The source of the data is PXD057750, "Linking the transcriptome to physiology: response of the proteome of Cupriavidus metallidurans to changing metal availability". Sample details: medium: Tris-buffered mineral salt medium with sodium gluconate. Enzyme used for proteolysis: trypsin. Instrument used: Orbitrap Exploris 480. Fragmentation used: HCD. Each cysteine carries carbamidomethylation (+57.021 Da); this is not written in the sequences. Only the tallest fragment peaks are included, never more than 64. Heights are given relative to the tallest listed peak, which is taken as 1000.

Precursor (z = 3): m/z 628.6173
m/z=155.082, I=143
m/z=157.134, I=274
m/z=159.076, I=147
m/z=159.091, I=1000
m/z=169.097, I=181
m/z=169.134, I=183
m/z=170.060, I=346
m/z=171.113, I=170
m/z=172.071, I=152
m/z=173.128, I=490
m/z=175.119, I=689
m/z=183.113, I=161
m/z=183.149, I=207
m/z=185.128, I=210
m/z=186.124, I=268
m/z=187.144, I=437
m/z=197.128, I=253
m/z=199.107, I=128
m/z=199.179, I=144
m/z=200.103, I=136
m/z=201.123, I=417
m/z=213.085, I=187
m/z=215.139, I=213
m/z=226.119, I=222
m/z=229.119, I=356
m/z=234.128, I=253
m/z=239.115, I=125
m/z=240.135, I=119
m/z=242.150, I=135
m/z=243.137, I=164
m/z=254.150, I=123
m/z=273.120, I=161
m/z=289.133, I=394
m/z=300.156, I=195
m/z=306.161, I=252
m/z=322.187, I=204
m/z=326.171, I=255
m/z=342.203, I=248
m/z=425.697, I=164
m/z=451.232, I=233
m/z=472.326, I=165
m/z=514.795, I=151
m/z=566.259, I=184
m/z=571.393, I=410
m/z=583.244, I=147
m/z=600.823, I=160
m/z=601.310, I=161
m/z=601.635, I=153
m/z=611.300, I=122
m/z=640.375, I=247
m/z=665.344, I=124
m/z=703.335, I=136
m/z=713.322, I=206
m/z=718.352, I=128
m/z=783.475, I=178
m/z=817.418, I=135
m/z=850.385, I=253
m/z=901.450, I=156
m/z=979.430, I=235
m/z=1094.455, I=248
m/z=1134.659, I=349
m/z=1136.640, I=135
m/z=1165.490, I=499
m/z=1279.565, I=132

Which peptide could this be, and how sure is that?
1. WFGNTLADEHFDEFR, probability 99%

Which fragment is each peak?
175.119 (y1); 322.187 (y2); 451.232 (y3); 226.119 (y3^2+); 566.259 (y4); 713.322 (y5); 850.385 (y6); 425.697 (y6^2+); 979.430 (y7); 1094.455 (y8); 1165.490 (y9); 583.244 (y9^2+); 306.161 (a2); 273.120 (internal-GNT); 300.156 (internal-LAD); 159.091 (Imm-W)

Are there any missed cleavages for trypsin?
None were missed.

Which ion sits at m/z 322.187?
The peak at m/z 322.187 comes from y2, that is, the last 2 residues (FR), charge 1+.

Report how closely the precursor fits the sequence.
Calc. m/z 628.6164, error +1.4 ppm.